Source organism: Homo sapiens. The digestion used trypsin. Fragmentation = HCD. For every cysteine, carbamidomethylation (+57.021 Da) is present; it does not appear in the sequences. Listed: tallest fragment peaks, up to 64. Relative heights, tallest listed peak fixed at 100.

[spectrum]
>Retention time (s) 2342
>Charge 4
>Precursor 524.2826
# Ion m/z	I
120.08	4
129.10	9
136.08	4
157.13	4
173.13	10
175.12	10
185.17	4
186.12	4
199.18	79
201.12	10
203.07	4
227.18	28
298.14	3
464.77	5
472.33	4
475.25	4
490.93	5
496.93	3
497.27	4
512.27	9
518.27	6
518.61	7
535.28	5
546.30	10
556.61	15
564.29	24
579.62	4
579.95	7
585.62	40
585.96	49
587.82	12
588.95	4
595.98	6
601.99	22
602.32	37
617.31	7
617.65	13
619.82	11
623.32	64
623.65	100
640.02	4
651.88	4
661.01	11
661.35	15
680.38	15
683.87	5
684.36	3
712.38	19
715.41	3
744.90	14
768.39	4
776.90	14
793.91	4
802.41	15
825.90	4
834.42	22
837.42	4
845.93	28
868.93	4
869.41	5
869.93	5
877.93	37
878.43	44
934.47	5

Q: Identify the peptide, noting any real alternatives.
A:
#1 IILSDEGKM[+15.9949]YGRNELIAR, 0.99

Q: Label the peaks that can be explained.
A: 136.08 Imm-Y, 173.13 internal LS-CO, 175.12 y1, 186.12 internal GK, 199.18 a2, 201.12 internal LS, 203.07 internal SD, 227.18 b2, 464.77 y8 2+, 472.33 y4, 475.25 y12 3+, 518.27 y13 3+, 518.61 y13 3+ isotope, 546.30 y9 2+, 556.61 y14 3+, 585.62 y15 3+, 585.96 y15 3+ isotope, 587.82 y10-CH4SO 2+, 619.82 y10 2+, 623.32 y16 3+, 623.65 y16 3+ isotope, 661.01 y17 3+, 661.35 y17 3+ isotope, 680.38 y12-CH4SO 2+, 683.87 y11 2+, 712.38 y12 2+, 715.41 y6, 744.90 y13-CH4SO 2+, 768.39 y13-NH3 2+, 776.90 y13 2+, 802.41 y14-CH4SO 2+, 825.90 y14-NH3 2+, 834.42 y14 2+, 845.93 y15-CH4SO 2+, 868.93 y15-H2O 2+, 869.41 y15-NH3 2+, 877.93 y15 2+, 878.43 y15 2+ isotope, 934.47 y16 2+

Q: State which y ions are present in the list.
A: y1, y4, y6, y8, y9, y10, y11, y12, y13, y14, y15, y16 and y17.

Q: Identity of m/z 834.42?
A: The ion observed at m/z 834.42 is y14 2+. It represents the last 14 residues (DEGKMYGRNELIAR), charge 2+.

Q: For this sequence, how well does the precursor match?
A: The deviation from the calculated m/z of 524.2808 is +3.5 ppm.

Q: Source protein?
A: Transcriptional enhancer factor TEF-3 (TEAD4, Q15561), residues 66 to 83 (not unique: other genes encoding it, 3).